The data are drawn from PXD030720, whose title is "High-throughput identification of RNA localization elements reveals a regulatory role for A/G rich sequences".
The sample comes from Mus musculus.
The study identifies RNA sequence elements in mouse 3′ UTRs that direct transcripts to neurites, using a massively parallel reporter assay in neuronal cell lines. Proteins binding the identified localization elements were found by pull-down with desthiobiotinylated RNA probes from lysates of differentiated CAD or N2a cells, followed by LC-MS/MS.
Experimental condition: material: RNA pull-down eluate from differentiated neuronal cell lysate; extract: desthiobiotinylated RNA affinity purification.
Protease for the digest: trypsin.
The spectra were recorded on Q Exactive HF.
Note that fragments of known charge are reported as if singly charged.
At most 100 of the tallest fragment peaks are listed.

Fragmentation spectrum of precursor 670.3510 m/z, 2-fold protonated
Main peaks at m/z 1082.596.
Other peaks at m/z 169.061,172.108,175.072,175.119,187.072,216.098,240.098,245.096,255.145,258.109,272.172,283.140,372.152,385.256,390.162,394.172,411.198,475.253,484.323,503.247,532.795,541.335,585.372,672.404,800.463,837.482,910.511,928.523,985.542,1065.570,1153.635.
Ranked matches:
1) EGAPGQQSTVLPR - 0.99
Molecular formula: C56H94N18O20
Theoretical neutral mass: 1338.6892 Da
Matched intensity: 83%
Bond coverage: 11 of 12
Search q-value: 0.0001
From protein: MAP7 domain-containing protein 2 (Map7d2, A2AG50)
Protein positions: 386-398
Precursor neutral mass: 1338.687 Da
Explained peaks: 175.119: y(1), 272.172: y(2), 385.256: y(3), 484.323: y(4), 585.372: y(5), 672.404: y(6), 800.463: y(7), 928.523: y(8), 985.542: y(9), 1082.596: y(10), 1153.635: y(11), 187.072: b(2), 258.109: b(3), 255.145: y(2)-NH3, 910.511: y(8)-H2O, 1065.570: y(10)-NH3, 532.795: y(10)-H2O^2+, 169.061: b(2)-H2O, 240.098: b(3)-H2O, 394.172: b(5)-H2O, 216.098: internal-QS, 283.140: internal-PGQ, 411.198: internal-PGQQ